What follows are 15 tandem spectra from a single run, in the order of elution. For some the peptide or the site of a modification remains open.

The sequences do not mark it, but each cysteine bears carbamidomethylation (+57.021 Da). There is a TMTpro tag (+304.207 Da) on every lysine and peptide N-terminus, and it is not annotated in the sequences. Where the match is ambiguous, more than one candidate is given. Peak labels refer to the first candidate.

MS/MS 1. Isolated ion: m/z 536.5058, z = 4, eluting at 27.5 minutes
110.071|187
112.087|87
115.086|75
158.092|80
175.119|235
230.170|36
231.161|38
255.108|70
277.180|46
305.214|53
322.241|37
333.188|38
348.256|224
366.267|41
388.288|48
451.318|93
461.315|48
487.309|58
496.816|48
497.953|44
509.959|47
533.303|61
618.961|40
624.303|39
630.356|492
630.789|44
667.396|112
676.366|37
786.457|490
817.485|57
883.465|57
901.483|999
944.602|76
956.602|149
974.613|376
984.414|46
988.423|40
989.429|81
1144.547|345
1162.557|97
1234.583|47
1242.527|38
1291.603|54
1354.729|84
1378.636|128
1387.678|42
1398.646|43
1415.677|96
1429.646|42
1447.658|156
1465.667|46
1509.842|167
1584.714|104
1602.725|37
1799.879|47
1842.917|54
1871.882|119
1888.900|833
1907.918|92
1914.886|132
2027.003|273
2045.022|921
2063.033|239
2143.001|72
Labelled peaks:
- y1 +R, 175.12
- y3 +SA, 333.19
- y5 +SI, 533.30
- y6 +P, 630.36
- y7 +R, 786.46
- y8 +D, 901.48
- y11 +SMD, 1234.58
- y12 +G, 1291.60
- y13 +S, 1378.64
- b1 +R, 461.32
- b1^2+, 231.16
- b8, 1242.53
- y1-NH3, 158.09
- y8-H2O, 883.47
- y14-H3PO4, 1447.66
- y15-H3PO4, 1584.71
- b3-H3PO4, 667.40
- b8-H3PO4, 1144.55
- b10-H3PO4, 1415.68
- b14-H3PO4, 1799.88
- parent, 2143.00
- H immonium, 110.07
- R-NH3 immonium, 112.09
- intact tag, 305.21
Hits: {"RHS[+79.9663]SGSMDDRPSISAR": 0.85, "RHSS[+79.9663]GSMDDRPSISAR": 0.10}
The fragments leave the site open.
PTMs: phosphorylation on S3
Chemical formula: C76[13C]7H141N28[15N]2O32PS
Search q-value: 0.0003
Neutral mass: 2141.994 Da
Stretches of unproven order: H2-S3, S6-D8, S12-I13, S14-A15

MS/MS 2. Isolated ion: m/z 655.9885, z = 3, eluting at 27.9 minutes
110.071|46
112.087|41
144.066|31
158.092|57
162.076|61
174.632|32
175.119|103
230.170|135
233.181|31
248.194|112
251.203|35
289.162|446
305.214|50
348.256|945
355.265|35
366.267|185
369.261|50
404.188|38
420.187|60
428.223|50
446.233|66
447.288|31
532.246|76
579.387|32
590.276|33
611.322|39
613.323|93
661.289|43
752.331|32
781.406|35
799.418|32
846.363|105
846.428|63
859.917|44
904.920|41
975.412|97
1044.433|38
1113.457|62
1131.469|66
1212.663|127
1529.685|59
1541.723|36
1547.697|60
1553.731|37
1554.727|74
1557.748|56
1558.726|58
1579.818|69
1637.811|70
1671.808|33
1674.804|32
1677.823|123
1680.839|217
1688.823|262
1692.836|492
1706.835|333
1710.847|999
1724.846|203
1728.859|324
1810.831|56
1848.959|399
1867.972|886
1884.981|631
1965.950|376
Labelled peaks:
- y1 +R, 175.12
- y3 +GG, 289.16
- y4 +D, 404.19
- y5 +Q, 532.25
- y6 +E, 661.29
- y8 +GQ, 846.36
- y9 +E, 975.41
- b1^2+ +K, 369.26
- y1-NH3, 158.09
- y10-H3PO4, 1044.43
- y11-H3PO4, 1131.47
- b3-H3PO4^2+, 447.29
- b9-H3PO4, 1579.82
- parent, 1965.95
- R-NH3 immonium, 112.09
- intact tag, 305.21
Hits: {"KSS[+79.9663]EGQEQDGGR": 0.80, "KS[+79.9663]SEGQEQDGGR": 0.10}
The fragments leave the site open.
Neutral mass: 1964.944 Da

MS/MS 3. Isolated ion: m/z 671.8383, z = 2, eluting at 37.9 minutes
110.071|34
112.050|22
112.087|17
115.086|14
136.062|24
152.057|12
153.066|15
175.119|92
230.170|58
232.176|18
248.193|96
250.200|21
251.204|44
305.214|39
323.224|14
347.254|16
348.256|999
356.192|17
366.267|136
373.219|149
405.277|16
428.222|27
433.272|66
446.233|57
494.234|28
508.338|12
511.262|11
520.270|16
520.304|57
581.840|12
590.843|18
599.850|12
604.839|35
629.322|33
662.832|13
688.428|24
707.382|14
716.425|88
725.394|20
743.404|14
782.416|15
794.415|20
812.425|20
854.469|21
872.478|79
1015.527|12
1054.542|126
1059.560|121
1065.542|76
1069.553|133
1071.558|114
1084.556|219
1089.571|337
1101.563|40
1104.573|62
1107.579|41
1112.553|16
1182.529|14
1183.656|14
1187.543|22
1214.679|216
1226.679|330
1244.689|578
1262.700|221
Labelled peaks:
- y1 +R, 175.12
- y3 +PT, 373.22
- b1 +Q, 433.27
- b2 +S, 520.30
- b4 +PV, 716.43
- y3-NH3, 356.19
- y7-H3PO4, 725.39
- y8-H3PO4, 812.43
- b6-H3PO4, 872.48
- a1, 405.28
- a4, 688.43
- parent-H2O^2+, 662.83
- R-NH3 immonium, 112.09
- intact tag, 305.21
Hits: {"QSPVSS[+79.9663]PTR": 0.80, "QSPVS[+79.9663]SPTR": 0.10}
The fragments leave the site open.
Neutral mass: 1341.662 Da

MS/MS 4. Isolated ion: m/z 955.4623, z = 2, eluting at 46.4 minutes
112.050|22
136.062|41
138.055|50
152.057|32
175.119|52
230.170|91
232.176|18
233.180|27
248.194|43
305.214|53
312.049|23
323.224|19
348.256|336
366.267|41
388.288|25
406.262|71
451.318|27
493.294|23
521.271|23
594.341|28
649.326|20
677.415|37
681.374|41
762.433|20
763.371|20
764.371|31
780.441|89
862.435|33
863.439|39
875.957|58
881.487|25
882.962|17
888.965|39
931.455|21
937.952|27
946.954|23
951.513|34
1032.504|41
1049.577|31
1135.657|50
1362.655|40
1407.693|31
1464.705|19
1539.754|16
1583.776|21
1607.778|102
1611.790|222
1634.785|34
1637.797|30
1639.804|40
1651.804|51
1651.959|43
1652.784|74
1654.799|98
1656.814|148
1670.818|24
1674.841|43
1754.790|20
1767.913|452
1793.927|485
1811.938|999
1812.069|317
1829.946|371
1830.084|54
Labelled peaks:
- y1 +R, 175.12
- y5, 521.27
- y6 +Q, 649.33
- y7 +N, 763.37
- y8 +V, 862.44
- b1 +T, 406.26
- b2 +S, 493.29
- b3 +T, 594.34
- b4 +S, 681.37
- b5 +V, 780.44
- b6 +T, 881.49
- y9-H3PO4, 931.46
- y10-H3PO4, 1032.50
- b5-H2O, 762.43
- b8-H3PO4, 1049.58
- parent-NH3^2+, 946.95
- intact tag, 305.21
Hits: {"TSTSVTS[+79.9663]VNQASTSR": 0.90}
PTMs: phosphorylation on S7
Chemical formula: C67[13C]7H130N21[15N]2O33P
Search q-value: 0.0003
Source protein: Gamma-aminobutyric acid type B receptor subunit 2 (Gabbr2, O88871)
Neutral mass: 1908.910 Da
Stretches of unproven order: A11-S14

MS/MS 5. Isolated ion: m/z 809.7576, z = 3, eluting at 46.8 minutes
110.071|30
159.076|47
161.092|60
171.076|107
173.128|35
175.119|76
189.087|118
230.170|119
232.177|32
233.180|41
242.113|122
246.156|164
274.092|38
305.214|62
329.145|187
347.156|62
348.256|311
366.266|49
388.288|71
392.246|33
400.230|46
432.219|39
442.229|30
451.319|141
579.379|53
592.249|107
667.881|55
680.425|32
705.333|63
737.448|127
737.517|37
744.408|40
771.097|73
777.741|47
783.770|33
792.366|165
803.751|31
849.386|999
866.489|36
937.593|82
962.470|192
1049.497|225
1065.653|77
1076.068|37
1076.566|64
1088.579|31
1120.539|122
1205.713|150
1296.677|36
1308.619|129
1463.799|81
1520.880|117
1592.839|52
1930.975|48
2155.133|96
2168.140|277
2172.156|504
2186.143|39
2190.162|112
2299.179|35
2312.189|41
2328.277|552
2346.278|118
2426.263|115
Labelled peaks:
- y1 +K, 451.32
- y2 +Q, 579.38
- y3 +T, 680.43
- y4 +G, 737.45
- y5 +E, 866.49
- b1 +K, 737.52
- b3 +AE, 937.59
- b5 +GA, 1065.65
- b7-H3PO4, 1205.71
- b8-H3PO4^2+, 667.88
- b9-H3PO4, 1463.80
- b10-H3PO4, 1592.84
- parent-H2O^3+, 803.75
- intact tag, 305.21
Hits: {"KAEGAGT[+79.9663]EEEGTQK": 0.90}
PTMs: phosphorylation on T7
Chemical formula: C81[13C]21H171N20[15N]6O38P
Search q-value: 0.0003
Source protein: Brain acid soluble protein 1 (Basp1, Q05175)
Neutral mass: 2426.251 Da
Stretches of unproven order: A2-E3, G4-A5, G6-E9

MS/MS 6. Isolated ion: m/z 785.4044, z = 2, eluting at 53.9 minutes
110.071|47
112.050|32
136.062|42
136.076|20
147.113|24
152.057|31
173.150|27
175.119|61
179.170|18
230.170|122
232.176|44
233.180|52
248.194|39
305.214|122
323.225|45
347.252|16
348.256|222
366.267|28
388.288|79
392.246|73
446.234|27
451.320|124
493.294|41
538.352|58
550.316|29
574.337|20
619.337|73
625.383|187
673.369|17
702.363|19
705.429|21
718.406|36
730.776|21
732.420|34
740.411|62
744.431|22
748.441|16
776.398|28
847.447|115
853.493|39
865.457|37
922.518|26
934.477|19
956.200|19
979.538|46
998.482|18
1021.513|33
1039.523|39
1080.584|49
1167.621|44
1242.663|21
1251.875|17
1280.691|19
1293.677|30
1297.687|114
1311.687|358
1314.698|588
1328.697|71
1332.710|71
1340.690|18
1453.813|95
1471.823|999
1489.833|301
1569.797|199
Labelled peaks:
- y1 +K, 451.32
- y2 +S, 538.35
- y3 +S, 625.38
- y4 +D, 740.41
- y5 +L, 853.49
- b1 +S, 392.25
- b2 +T, 493.29
- b3 +G, 550.32
- y6-H3PO4, 922.52
- y7-H3PO4, 979.54
- y8-H3PO4, 1080.58
- b4-H3PO4, 619.34
- b5-H3PO4, 732.42
- b6-H3PO4, 847.45
- b7-H3PO4, 934.48
- b8-H3PO4, 1021.51
- parent-H2O^2+, 776.40
- parent, 1569.80
- intact tag, 305.21
Hits: {"STGS[+79.9663]LDSSK": 0.99}
PTMs: phosphorylation on S4
Chemical formula: C50[13C]14H111N12[15N]4O26P
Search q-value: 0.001
Source protein: Signal-induced proliferation-associated 1-like protein 2 (Sipa1l2, Q5JCS6)
Neutral mass: 1568.794 Da
Stretches of unproven order: none

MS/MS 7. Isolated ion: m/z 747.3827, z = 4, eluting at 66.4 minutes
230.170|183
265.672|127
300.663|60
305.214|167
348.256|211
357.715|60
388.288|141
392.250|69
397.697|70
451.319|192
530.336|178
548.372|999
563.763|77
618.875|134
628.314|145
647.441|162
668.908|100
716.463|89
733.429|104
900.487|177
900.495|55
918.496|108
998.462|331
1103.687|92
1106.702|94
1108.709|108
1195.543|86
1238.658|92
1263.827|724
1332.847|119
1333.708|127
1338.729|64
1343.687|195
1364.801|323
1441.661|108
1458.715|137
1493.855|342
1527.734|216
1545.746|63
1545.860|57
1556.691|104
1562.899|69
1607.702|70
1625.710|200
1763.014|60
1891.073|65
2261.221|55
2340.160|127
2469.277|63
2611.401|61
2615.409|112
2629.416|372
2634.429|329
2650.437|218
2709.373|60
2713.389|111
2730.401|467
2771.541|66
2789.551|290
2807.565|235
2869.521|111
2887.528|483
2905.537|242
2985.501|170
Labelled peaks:
- y1 +K, 451.32
- y2 +P, 548.37
- y3 +V, 647.44
- y6 +PSK, 1263.83
- y8 +DS[+79.9663], 1545.86
- b2 +RS[+79.9663], 628.31
- b6, 998.46
- b7^2+ +Q, 563.76
- b10 +SLD, 1441.66
- b11 +D, 1556.69
- y7-H3PO4, 1332.85
- y9-H3PO4, 1562.90
- y11-H3PO4, 1763.01
- y12-H3PO4, 1891.07
- y16-H3PO4, 2261.22
- b2-H3PO4, 530.34
- b2-H3PO4^2+, 265.67
- b4-H3PO4^2+, 357.72
- b4-H2O^2+, 397.70
- b6-H3PO4, 900.49
- b8-H2O, 1195.54
- b10-H3PO4, 1343.69
- b11-H3PO4, 1458.72
- b12-H3PO4, 1625.71
- internal PSKV, 716.46
- intact tag, 305.21
Hits: {"RS[+79.9663]PSADQSLDDS[+79.9663]PSKVPK": 0.98}
PTMs: phosphorylation on S2 and phosphorylation on S12
Chemical formula: C103[13C]21H209N27[15N]6O46P2
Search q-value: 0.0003
Neutral mass: 2985.502 Da
Stretches of unproven order: R1-S2, P3-D6, S8-D10, P13-K15

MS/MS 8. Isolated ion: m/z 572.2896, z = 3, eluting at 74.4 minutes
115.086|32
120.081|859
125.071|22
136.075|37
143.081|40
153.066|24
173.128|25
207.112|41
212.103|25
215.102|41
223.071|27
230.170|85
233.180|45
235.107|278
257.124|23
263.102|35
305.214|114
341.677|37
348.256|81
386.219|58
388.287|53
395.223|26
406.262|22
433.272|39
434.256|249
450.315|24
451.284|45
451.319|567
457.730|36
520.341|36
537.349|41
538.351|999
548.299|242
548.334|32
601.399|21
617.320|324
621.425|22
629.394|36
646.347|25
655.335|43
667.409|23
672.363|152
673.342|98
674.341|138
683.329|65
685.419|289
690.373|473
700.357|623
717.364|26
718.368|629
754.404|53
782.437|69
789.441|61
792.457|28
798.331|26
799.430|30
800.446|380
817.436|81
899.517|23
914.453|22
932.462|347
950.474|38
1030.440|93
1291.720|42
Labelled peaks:
- y1 +K, 451.32
- y2 +S, 538.35
- y3 +F, 685.42
- y4 +D, 800.45
- y5 +V, 899.52
- b1 +E, 434.26
- b2 +N, 548.30
- b6, 1030.44
- y2-H2O, 520.34
- y3-H2O, 667.41
- y4-H2O, 782.44
- b3-H3PO4, 617.32
- b4-H3PO4, 718.37
- b4-H2O, 798.33
- b5-H3PO4, 817.44
- b6-H3PO4, 932.46
- a1, 406.26
- internal FS-CO, 207.11
- internal VD, 215.10
- internal FS, 235.11
- internal DF, 263.10
- F immonium, 120.08
- intact tag, 305.21
Hits: {"ENS[+79.9663]TVDFSK": 0.90, "ENST[+79.9663]VDFSK": 0.05}
The fragments leave the site open.
PTMs: phosphorylation on S3
Chemical formula: C59[13C]14H118N13[15N]4O27P
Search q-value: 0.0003
Neutral mass: 1713.847 Da
Stretches of unproven order: S3-T4

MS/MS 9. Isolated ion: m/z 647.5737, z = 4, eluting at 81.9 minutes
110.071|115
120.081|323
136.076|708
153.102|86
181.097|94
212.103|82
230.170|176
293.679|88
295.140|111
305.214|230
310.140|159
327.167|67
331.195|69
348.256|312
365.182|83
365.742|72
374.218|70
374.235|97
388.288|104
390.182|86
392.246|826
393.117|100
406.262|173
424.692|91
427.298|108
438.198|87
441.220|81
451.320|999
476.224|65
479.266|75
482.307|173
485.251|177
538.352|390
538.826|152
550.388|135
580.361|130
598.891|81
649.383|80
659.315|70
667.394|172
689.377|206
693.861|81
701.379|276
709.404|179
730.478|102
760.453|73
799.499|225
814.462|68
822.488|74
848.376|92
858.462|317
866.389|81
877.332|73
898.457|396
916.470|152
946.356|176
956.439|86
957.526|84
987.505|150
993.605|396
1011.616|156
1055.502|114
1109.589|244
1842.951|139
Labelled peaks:
- y1 +K, 451.32
- y2 +V, 550.39
- y7, 1109.59
- b1 +S, 392.25
- b4 +PPD, 701.38
- b6 +QS, 916.47
- b7 +A, 987.51
- y4-H3PO4, 730.48
- y4-H3PO4^2+, 365.74
- y7-H3PO4, 1011.62
- b6-H2O, 898.46
- internal PPD, 310.14
- internal PNT[+79.9663], 393.12
- internal PPDQ, 438.20
- intact tag, 305.21
Hits: {"SPPDQSAVPNT[+79.9663]PPST[+79.9663]PVK": 0.85}
PTMs: phosphorylation on T11 and phosphorylation on T15
Chemical formula: C95[13C]14H179N23[15N]4O40P2
Source protein: Alpha-adducin (Add1, Q63028)
Neutral mass: 2586.266 Da
Stretches of unproven order: P2-D4, Q5-S6, V8-T11, P12-P16

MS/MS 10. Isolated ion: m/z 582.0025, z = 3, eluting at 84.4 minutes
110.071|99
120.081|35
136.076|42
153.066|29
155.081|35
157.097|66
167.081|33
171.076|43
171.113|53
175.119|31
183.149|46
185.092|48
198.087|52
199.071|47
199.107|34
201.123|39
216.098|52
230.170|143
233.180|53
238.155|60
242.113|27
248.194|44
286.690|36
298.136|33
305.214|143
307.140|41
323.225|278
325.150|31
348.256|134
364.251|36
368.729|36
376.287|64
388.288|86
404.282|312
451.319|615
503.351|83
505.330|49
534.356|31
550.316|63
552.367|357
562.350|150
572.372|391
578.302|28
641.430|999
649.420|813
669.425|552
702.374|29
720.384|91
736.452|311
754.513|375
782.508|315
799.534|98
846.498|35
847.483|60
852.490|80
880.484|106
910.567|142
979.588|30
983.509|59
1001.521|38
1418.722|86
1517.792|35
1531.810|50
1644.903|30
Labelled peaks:
- y1 +K, 451.32
- y2 +T, 552.37
- y3 +P, 649.42
- y4 +S, 736.45
- y4^2+, 368.73
- b1 +V, 404.28
- b2 +V, 503.35
- b5 +S[+79.9663]PL, 880.48
- y2-H2O, 534.36
- y5-H2O, 846.50
- y5-NH3, 847.48
- b3-H3PO4, 572.37
- b4-H3PO4, 669.43
- b5-H3PO4, 782.51
- b6-H3PO4, 910.57
- a1, 376.29
- a5, 852.49
- internal SP-CO, 157.10
- internal SP-H2O, 167.08
- internal PT-CO, 171.11
- internal SP, 185.09
- internal QS-H2O, 198.09
- internal PT, 199.11
- internal QS, 216.10
- intact tag, 305.21
Hits: {"VVS[+79.9663]PLQSPTK": 0.99}
PTMs: phosphorylation on S3
Chemical formula: C63[13C]14H133N14[15N]4O24P
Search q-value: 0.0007
Neutral mass: 1742.986 Da
Stretches of unproven order: S3-L5

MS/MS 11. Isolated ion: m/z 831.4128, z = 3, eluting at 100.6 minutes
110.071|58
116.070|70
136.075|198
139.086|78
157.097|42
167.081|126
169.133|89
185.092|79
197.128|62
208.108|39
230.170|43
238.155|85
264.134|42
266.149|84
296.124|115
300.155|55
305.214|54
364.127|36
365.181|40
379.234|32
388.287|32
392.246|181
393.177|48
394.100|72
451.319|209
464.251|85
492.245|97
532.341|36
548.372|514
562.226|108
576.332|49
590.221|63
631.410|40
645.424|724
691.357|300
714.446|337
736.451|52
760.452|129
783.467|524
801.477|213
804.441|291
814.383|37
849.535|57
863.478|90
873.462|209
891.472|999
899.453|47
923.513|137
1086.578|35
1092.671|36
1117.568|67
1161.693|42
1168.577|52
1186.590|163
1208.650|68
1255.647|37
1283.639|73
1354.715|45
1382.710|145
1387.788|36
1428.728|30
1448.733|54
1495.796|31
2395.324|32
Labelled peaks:
- y1 +K, 451.32
- y2 +P, 548.37
- y3 +P, 645.42
- y5 +SS[+79.9663], 899.45
- y8 +PVL, 1208.65
- b1 +S, 392.25
- b3 +PS, 576.33
- b4 +D, 691.36
- b5 +L, 804.44
- b6 +S, 891.47
- b8 +PE, 1117.57
- y4-H3PO4, 714.45
- y5-H3PO4, 801.48
- b6-H2O, 873.46
- b9-H3PO4, 1186.59
- b10-H3PO4, 1283.64
- b11-H3PO4, 1382.71
- b12-H3PO4, 1495.80
- a6, 863.48
- internal PS-CO, 157.10
- internal PS-H2O, 167.08
- internal PV-CO, 169.13
- internal PS, 185.09
- internal PV, 197.13
- internal S[+79.9663]PV, 364.13
- internal PES[+79.9663], 394.10
- internal PES[+79.9663]PV, 590.22
- intact tag, 305.21
Hits: {"SPSDLSPES[+79.9663]PVLSS[+79.9663]PPK": 0.95}
PTMs: phosphorylation on S9 and phosphorylation on S14
Chemical formula: C91[13C]14H174N20[15N]4O40P2
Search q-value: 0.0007
Source protein: Stathmin-3 (Stmn3, Q9JHU6)
Neutral mass: 2491.217 Da
Stretches of unproven order: P2-S3, P7-E8, P10-L12, S13-S14

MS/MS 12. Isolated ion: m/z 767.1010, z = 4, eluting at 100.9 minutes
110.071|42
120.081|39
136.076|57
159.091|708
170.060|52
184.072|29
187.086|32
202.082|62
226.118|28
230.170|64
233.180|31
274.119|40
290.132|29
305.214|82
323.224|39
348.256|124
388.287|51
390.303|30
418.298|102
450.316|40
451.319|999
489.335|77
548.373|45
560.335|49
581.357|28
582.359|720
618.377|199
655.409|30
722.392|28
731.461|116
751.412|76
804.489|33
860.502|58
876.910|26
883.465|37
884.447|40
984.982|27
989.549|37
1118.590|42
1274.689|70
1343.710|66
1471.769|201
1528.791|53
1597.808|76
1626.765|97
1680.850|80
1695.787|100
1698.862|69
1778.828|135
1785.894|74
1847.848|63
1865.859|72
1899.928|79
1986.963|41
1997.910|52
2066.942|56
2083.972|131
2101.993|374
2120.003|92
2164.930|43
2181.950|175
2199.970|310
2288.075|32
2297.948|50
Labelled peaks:
- y1 +K, 451.32
- y2 +M, 582.36
- y4 +DW, 883.47
- b1 +I, 418.30
- b2 +A, 489.34
- b3 +E, 618.38
- b4 +L, 731.46
- b5 +E, 860.50
- b6 +E, 989.55
- b7 +E, 1118.59
- b8 +R, 1274.69
- b11 +S[+79.9663]QG, 1626.77
- b17, 2297.95
- y3-NH3, 751.41
- b9-H3PO4, 1343.71
- b10-H3PO4, 1471.77
- b11-H3PO4, 1528.79
- b12-H3PO4, 1695.79
- b15-H3PO4, 1997.91
- b17-H3PO4, 2199.97
- a1, 390.30
- internal SN-H2O, 184.07
- internal SN, 202.08
- W immonium, 159.09
- intact tag, 305.21
Hits: {"IAELEEERS[+79.9663]QGS[+79.9663]TSNSDWMK": 0.65, "IAELEEERS[+79.9663]QGSTS[+79.9663]NSDWMK": 0.15, "IAELEEERS[+79.9663]QGST[+79.9663]SNSDWMK": 0.10, "IAELEEERS[+79.9663]QGSTSNS[+79.9663]DWMK": 0.05}
The fragments leave the site open.
Source protein: Microtubule-associated protein 1B (Map1b, P15205)
Neutral mass: 3064.375 Da

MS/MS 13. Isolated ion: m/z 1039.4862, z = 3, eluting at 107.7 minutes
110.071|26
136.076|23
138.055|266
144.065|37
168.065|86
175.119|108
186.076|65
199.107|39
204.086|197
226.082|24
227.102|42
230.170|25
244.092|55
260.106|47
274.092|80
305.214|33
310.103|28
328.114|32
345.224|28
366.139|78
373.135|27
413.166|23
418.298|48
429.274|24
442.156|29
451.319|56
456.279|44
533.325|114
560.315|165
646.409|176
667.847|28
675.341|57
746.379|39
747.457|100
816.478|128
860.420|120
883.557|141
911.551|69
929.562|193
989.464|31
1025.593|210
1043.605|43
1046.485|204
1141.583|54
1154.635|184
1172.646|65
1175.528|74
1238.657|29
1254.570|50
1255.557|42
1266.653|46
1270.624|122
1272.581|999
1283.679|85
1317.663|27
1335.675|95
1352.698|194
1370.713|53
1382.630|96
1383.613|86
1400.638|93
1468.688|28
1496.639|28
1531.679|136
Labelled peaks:
- y1 +R, 175.12
- y3 +AV, 345.22
- y5 +SQ, 560.32
- y6 +D, 675.34
- y7 +A, 746.38
- y8 +N, 860.42
- y9 +E, 989.46
- y10 +G, 1046.49
- y11 +E, 1175.53
- y12 +P, 1272.58
- y13 +Q, 1400.64
- y14 +M, 1531.68
- b1 +L, 418.30
- b2 +D, 533.33
- b3 +L, 646.41
- b4 +T, 747.46
- b7 +S[+79.9663]LN, 1141.58
- b8 +E, 1270.62
- y12-H2O, 1254.57
- y12-NH3, 1255.56
- y13-NH3, 1383.61
- b5-H3PO4, 816.48
- b6-H3PO4, 929.56
- b7-H3PO4, 1043.61
- b8-H3PO4, 1172.65
- b9-NH3, 1382.63
- b10-H2O, 1468.69
- internal PE-CO, 199.11
- internal NE-H2O, 226.08
- internal PE, 227.10
- internal NE, 244.09
- internal MQ, 260.11
- internal NEE, 373.14
- internal PEGE, 413.17
- intact tag, 305.21
Hits: {"LDLTS[+79.9663]LNEESVMQPEGENADSQAVR": 0.98}
PTMs: phosphorylation on S5
Chemical formula: C119[13C]7H208N33[15N]2O52PS
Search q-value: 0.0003
Source protein: Ribosomal protein S6 kinase delta-1 (Rps6kc1, A0A0G2KB60)
Neutral mass: 3115.437 Da
Stretches of unproven order: S5-N7, E9-V11, S21-Q22, A23-V24

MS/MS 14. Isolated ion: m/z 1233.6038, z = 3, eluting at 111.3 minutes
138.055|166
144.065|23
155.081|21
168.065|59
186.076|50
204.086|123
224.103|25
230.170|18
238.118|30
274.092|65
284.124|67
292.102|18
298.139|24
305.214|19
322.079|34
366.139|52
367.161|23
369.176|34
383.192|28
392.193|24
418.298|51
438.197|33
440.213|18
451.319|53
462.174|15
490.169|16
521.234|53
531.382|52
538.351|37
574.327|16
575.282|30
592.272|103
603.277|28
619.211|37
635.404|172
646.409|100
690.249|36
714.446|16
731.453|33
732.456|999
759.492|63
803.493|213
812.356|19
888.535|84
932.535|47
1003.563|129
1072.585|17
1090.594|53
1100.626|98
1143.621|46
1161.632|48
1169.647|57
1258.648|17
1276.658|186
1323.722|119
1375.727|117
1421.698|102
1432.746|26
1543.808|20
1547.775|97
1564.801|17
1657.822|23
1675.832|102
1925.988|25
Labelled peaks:
- y1 +K, 451.32
- y2 +S, 538.35
- y3 +P, 635.40
- y4 +P, 732.46
- y5 +A, 803.49
- y6 +E, 932.54
- y8 +PA, 1100.63
- y11 +PGS[+79.9663], 1421.70
- b1 +L, 418.30
- b2 +I, 531.38
- b3 +D, 646.41
- b4 +L, 759.49
- b5 +E, 888.54
- b6 +D, 1003.56
- b7 +S, 1090.59
- b8 +A, 1161.63
- b9 +D, 1276.66
- b10 +V, 1375.73
- b11 +G, 1432.75
- b12 +D, 1547.78
- b13 +Q, 1675.83
- y4-H2O, 714.45
- y9-H3PO4, 1169.65
- y11-H3PO4, 1323.72
- y13-H3PO4, 1543.81
- y17-H3PO4, 1925.99
- b7-H2O, 1072.59
- b8-H2O, 1143.62
- b9-H2O, 1258.65
- b13-H2O, 1657.82
- internal PG, 155.08
- internal PGE, 284.12
- internal PAE, 298.14
- internal PGS[+79.9663], 322.08
- internal PAEA, 369.18
- internal PGEV, 383.19
- internal PGEVG, 440.21
- internal PGS[+79.9663]PA, 490.17
- internal PGEVGY, 603.28
- internal PGS[+79.9663]PAE, 619.21
- intact tag, 305.21
Hits: {"LIDLEDSADVGDQPGEVGYPGS[+79.9663]PAEAPPSK": 0.99}
PTMs: phosphorylation on S22
Chemical formula: C146[13C]14H251N34[15N]4O59P
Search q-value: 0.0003
Neutral mass: 3697.790 Da
Stretches of unproven order: P14-Y19, P20-S22, P23-A24

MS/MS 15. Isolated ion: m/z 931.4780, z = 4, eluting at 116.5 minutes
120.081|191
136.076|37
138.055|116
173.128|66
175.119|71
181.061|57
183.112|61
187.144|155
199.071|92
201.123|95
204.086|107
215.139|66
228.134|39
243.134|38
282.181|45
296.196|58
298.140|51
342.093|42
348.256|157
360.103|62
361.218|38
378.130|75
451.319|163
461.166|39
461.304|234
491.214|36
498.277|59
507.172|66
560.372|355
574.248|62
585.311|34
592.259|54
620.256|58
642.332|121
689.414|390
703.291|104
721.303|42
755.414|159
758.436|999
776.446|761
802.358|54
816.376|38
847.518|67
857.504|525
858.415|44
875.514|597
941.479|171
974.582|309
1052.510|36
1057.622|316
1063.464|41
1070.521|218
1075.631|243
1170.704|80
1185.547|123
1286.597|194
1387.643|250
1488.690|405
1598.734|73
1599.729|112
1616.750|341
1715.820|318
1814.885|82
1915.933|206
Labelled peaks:
- y1 +R, 175.12
- y3 +SV, 361.22
- y4 +H, 498.28
- y5 +S, 585.31
- y6 +G, 642.33
- y7 +L, 755.41
- y9 +GE, 941.48
- y10 +E, 1070.52
- y11 +D, 1185.55
- y12 +T, 1286.60
- y13 +T, 1387.64
- y14 +T, 1488.69
- y15 +Q, 1616.75
- y16 +V, 1715.82
- y16^2+, 858.42
- y17 +V, 1814.89
- y18 +T, 1915.93
- b2 +GV, 461.30
- b3 +V, 560.37
- b4 +E, 689.41
- b5 +S, 776.45
- b6 +V, 875.51
- b7 +V, 974.58
- b8 +T, 1075.63
- y10-H2O, 1052.51
- y15-H2O, 1598.73
- y15-NH3, 1599.73
- b5-H2O, 758.44
- b6-H2O, 857.50
- b8-H2O, 1057.62
- b9-H2O, 1170.70
- a6, 847.52
- internal VT-CO, 173.13
- internal VT-H2O, 183.11
- internal TI-CO, 187.14
- internal VT, 201.12
- internal TI, 215.14
- internal VQ, 228.13
- internal IE, 243.13
- internal EDD-H2O, 342.09
- internal EDD, 360.10
- internal DDF, 378.13
- internal DDFI, 491.21
- internal EDDF, 507.17
- F immonium, 120.08
Hits: {"GVVESVVTIEDDFITVVQTTTDEGELGSHSVR": 0.99}
PTMs: only the fixed ones
Chemical formula: C154[13C]7H261N39[15N]2O59
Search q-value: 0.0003
Source protein: Microtubule-associated protein 2 (Map2, P15146)
Neutral mass: 3721.883 Da
Stretches of unproven order: G1-V2, I9-I14, G24-E25, S30-V31

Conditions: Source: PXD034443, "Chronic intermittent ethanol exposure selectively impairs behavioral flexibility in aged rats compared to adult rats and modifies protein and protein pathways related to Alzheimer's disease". Organism of origin: Rattus norvegicus. The sample: material: hippocampus; time: aged (70 weeks old at start); extract: phosphopeptide enrichment; tmt mix: ethanol gavage and water gavage rats; fraction: 5. Peptides were generated by digestion with trypsin. Spectrometer: Q Exactive HF.